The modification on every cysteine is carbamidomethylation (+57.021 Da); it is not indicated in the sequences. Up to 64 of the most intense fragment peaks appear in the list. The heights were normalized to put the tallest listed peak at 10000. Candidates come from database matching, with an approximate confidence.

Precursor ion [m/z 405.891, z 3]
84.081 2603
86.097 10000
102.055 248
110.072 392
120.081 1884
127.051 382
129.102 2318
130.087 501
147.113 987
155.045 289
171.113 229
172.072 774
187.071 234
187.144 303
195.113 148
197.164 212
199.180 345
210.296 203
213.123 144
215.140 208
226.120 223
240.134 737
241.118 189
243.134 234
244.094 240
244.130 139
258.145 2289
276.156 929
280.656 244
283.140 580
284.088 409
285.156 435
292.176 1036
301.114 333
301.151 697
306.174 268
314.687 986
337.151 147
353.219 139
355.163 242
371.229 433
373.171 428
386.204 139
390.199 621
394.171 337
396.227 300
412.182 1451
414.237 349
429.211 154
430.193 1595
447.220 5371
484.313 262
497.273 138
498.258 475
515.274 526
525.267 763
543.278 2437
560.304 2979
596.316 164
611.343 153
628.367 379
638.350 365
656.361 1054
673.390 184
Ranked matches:
  GDKELLIGNEK - 0.99
Modifications: none; Elemental formula: C52H90N14O19; Theoretical neutral mass: 1214.6507 Da
Fragment assignments: 84.081 is immonium K-NH3, 86.097 is immonium L/I, 102.055 is immonium E, 129.102 is y1-H2O, 130.087 is y1-NH3, 147.113 is y1, 155.045 is b2-H2O, 171.113 is int. IG, 172.072 is int. GN, 215.140 is int. EL-CO, 243.134 is int. EL, 244.094 is int. NE, 244.130 is int. DK, 258.145 is y2-H2O, 276.156 is y2, 280.656 is y5++, 283.140 is b3-H2O, 285.156 is int. IGN, 301.114 is int. GNE, 301.151 is b3, 353.219 is int. KEL-H2O, 371.229 is int. KEL, 373.171 is y3-NH3, 390.199 is y3, 412.182 is b4-H2O, 429.211 is y4-H2O, 430.193 is b4, 447.220 is y4, 484.313 is int. KELL, 525.267 is b5-H2O, 543.278 is b5, 560.304 is y5, 628.367 is a6, 638.350 is b6-H2O, 656.361 is b6, 673.390 is y6

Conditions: Material from Ursus arctos arctos was analysed. EDTA plasma denatured with deoxycholate, reduced, alkylated, 50K MWCO filtration, permeate trypsin digested, StageTip desalted; nanoLC (C18, 60 min gradient) Q Exactive HF, data-dependent top-20 HCD, positive mode. Experimental condition: material: blood plasma (EDTA); extract: 50K MWCO filter permeate. The protein sample was treated with trypsin for digestion. MS/MS on Q Exactive HF, fragmentation by HCD.